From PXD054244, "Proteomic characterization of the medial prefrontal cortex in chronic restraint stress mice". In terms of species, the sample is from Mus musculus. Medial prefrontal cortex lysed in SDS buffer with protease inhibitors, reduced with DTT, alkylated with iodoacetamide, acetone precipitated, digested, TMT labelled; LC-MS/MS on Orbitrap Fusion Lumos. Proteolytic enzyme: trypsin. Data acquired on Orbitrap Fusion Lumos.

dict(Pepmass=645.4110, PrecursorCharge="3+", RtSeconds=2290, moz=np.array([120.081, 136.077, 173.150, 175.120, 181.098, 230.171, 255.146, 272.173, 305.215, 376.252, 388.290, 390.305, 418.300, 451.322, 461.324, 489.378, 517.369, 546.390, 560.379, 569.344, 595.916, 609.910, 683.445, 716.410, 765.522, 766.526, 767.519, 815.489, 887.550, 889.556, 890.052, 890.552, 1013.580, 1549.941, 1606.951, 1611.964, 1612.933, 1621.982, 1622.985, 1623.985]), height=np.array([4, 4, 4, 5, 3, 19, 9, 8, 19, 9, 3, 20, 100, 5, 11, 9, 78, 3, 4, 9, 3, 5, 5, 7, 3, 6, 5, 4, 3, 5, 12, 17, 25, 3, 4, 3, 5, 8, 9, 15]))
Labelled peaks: y1 (175.120); y2 (272.173); y5 (569.344); y6 (716.410); y7 (815.489); y9 (1013.580); b1 (376.252); b3++ (461.324); b5++ (560.379); b6++ (609.910); b7++ (683.445); y2-NH3 (255.146); F immonium (120.081); cleaved tag (305.215)
Rank 1: [TMTpro]-ALK[TMTpro]PTVFPTVPR, probability 0.99
Elemental formula: C79[13C]14H154N18[15N]4O21
Monoisotopic mass: 1933.2010 Da
Cleavages seen: 7 of 11
Species: Mus musculus
Neutral mass: 1933.211 Da